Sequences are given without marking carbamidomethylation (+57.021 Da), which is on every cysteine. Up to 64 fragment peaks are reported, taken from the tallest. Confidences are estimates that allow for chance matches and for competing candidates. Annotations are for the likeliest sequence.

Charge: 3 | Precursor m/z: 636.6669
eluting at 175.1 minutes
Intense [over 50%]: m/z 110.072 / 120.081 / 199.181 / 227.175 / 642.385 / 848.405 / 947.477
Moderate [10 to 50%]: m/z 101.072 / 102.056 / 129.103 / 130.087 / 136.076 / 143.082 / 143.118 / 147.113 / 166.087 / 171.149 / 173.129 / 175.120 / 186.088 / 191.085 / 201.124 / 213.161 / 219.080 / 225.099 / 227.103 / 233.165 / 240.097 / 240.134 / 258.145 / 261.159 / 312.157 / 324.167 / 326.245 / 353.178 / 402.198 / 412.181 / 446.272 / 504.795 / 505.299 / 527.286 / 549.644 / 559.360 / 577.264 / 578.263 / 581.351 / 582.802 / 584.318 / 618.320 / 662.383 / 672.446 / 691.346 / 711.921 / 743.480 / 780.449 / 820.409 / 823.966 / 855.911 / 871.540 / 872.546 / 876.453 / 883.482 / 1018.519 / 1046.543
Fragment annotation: 147.113 y1 | 642.385 y6 | 876.453 y8 | 947.477 y9 | 1018.519 y10 | 219.080 b2 | 129.103 y1-H2O | 130.087 y1-NH3 | 201.124 y2-NH3 | 191.085 a2 | 240.134 ISG-H2O internal | 258.145 ISG internal | 312.157 PVD internal
Best match: SMISGLVTTAASM[Oxidation]PVDIAK, probability 90%
Mods: oxidation on M13
Elemental formula: C81H142N20O28S2
Theoretical neutral mass: 1906.9744 Da
Error: +2.3 ppm
Explained intensity: 25%
Cleavages seen: 6 of 18
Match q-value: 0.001
Protein match: Mitochondrial 2-oxoglutarate/malate carrier protein (SLC25A11, Q02978)
Protein's organism: Homo sapiens
Stretches of unproven order: S1-M2, I3-T9, S12-M13, P14-A18

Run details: The sample originates from Homo sapiens. Conditions of this sample: run type: pooled QC; method: Q Exactive HF-X, label-free data-dependent acquisition, unfractionated. The proteins underwent trypsin digestion. The experiment used HCD for fragmentation.